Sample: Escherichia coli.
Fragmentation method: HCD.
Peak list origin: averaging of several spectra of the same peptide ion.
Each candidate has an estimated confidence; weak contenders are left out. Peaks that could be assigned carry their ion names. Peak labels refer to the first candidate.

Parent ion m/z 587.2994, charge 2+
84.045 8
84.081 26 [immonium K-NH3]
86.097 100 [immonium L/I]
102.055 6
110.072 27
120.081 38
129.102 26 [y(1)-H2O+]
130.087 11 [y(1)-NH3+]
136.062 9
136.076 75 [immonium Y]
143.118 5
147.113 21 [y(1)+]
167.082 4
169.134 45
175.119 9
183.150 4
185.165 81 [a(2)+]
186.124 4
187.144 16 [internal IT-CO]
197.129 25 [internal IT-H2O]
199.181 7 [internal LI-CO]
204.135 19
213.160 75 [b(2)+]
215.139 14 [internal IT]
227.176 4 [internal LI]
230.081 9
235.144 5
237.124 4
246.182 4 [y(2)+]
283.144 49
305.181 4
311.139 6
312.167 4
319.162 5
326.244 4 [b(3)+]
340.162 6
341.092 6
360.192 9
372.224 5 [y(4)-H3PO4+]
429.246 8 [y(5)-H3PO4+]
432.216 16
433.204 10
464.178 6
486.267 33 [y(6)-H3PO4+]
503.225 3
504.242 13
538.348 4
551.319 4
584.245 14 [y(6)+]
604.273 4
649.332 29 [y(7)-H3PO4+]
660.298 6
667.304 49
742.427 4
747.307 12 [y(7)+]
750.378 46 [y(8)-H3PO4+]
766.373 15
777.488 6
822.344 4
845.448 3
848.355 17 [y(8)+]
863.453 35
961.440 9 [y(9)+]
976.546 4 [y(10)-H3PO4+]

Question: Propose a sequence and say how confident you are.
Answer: {"VLITYGGGS(ph)VK": 0.99}

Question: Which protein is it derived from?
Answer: NADPH-dependent aldehyde reductase YqhD (yqhD, Q46856), residues 32 to 42.

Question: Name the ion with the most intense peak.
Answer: m/z 86.097 represents immonium L/I, namely the immonium ion of leucine or isoleucine.

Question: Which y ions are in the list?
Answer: y1, y2, y6, y7, y8 and y9.